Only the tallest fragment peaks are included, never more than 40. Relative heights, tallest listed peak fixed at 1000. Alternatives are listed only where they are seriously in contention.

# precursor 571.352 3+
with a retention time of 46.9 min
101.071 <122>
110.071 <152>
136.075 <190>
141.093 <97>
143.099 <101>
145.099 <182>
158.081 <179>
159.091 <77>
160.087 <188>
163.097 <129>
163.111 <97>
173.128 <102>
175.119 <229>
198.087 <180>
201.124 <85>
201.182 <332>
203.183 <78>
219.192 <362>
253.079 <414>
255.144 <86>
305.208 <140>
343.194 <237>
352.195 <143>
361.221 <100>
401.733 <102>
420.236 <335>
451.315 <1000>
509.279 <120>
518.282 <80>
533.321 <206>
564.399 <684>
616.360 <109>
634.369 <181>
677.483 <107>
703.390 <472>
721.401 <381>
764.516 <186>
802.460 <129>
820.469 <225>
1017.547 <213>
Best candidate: (+304.21)-DLTSVQSLLK(+304.21) (99%)
Modified residues: an iTRAQ 8-plex tag on the N-terminus and an iTRAQ 8-plex tag on K10
Chemical formula: C62[13C]14H134N18[15N]2O23
Monoisotopic mass: 1711.0341 Da
Bond coverage: 9 of 9
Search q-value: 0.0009
Order taken from the database: none
Annotation: 451.315 y_1, 564.399 y_2, 677.483 y_3, 764.516 y_4, 420.236 b_1, 533.321 b_2, 634.369 b_3, 721.401 b_4, 820.469 b_5, 616.360 b_3-H2O, 703.390 b_4-H2O, 802.460 b_5-H2O, 1017.547 b_7-H2O, 173.128 int(SL-CO), 201.124 int(SL), 101.071 immonium Q

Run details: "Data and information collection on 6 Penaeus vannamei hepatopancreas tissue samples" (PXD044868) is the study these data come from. Organism of origin: Penaeus vannamei. Shrimp (Penaeus vannamei) were injected with dsRNA against interferon regulatory factor (PvIRF) or control EGFP dsRNA, then infected with white spot syndrome virus 12 h later. Hepatopancreas was collected 12 h after infection, pooled into three subgroups per group, and profiled by iTRAQ quantitative proteomics. Experimental condition: material: hepatopancreas; treatment: white spot syndrome virus infection; time: 12 h post infection. Enzyme used for proteolysis: trypsin. Mass spectrometer used: Q Exactive HF.